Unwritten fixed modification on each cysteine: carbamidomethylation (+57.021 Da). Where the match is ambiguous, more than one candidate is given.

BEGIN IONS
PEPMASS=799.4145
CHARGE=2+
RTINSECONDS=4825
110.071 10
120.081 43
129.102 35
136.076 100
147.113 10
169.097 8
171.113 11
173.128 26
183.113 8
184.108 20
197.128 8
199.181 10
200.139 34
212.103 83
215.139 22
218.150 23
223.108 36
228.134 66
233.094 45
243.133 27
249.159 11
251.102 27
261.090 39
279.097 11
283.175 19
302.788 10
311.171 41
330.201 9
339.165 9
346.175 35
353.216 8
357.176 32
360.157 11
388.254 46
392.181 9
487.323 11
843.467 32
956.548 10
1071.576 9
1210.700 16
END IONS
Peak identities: 129.102 = y1-18, 136.076 = immonium Y, 147.113 = y1, 200.139 = y2-18, 218.150 = y2, 223.108 = a2, 228.134 = internal-AVG, 233.094 = b2-18, 251.102 = b2, 346.175 = b3-18, 388.254 = y4, 392.181 = internal-IYD, 487.323 = y5, 843.467 = y9, 956.548 = y10, 1071.576 = y11
Putative peptide: YSIYDLGNNAVGLAK
ID confidence: 99%
Also possible: none close
Modifications: none; Elemental formula: C72H112N18O23; Precursor mass error: -0.2 ppm; Matched intensity: 52%; Bonds covered: 8 of 14; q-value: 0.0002; Taxon: Saccharomyces cerevisiae; Precursor neutral mass: 1596.814 Da; Residues whose order the peaks leave open: Y1-S2, I3-Y4, G7-A10, G12-L13

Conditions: The sample was obtained from Saccharomyces cerevisiae. Sample conditions: medium: YPD. Protein cleavage by trypsin. Instrument of acquisition: Q Exactive HF.